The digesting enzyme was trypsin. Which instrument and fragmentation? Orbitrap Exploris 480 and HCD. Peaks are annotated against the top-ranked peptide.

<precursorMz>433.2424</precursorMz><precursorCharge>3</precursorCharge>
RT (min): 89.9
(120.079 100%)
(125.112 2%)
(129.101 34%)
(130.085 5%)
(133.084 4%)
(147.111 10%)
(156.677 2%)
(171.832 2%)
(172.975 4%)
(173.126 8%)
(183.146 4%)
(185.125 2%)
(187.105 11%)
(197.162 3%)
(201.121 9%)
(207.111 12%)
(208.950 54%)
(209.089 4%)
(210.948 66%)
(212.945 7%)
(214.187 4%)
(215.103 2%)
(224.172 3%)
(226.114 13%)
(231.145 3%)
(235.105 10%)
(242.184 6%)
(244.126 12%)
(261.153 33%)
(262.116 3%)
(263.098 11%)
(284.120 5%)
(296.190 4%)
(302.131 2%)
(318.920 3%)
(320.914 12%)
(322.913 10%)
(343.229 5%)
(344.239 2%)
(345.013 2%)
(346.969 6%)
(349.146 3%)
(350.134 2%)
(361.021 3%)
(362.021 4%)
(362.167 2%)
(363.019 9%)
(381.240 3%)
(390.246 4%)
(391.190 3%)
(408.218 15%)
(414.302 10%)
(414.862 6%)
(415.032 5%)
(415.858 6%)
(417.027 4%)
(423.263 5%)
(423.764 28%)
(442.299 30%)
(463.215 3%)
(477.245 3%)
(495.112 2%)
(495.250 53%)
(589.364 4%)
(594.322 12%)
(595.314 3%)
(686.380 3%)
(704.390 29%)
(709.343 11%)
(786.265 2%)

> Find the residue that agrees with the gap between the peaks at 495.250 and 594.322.
The distance between the peaks is 99.072, which fits the residue mass of valine (V), 99.068.

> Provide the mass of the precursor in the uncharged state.
In daltons, 1296.705, from (m/z − 1.00728) × 3.

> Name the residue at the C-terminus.
Lysine (K).

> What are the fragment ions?
147.111: y(1); 261.153: y(2); 408.218: y(3); 495.250: y(4); 594.322: y(5); 709.343: y(6); 242.184: b(2); 343.229: b(3); 442.299: b(4); 589.364: b(5); 704.390: b(6); 129.101: y(1)-H2O; 130.085: y(1)-NH3; 244.126: y(2)-NH3; 391.190: y(3)-NH3; 477.245: y(4)-H2O; 224.172: b(2)-H2O; 686.380: b(6)-H2O; 214.187: a(2); 414.302: a(4); 173.126: internal TV-CO; 187.105: internal VS; 201.121: internal TV; 207.111: internal SF-CO; 235.105: internal SF; 262.116: internal FN; 263.098: internal FD; 284.120: internal DVS-H2O; 302.131: internal DVS; 349.146: internal SFN; 362.167: internal VFD; 463.215: internal TVFD; 120.079: imm(F)

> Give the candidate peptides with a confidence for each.
KLTVFDVSFNK
Match confidence: 0.99
Other contenders: none in contention

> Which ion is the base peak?
Ion imm(F) is the peak at m/z 120.079: the immonium ion of phenylalanine.

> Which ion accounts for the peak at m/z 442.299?
Peak m/z 442.299 -> b(4): the first 4 residues (KLTV), charge 1+.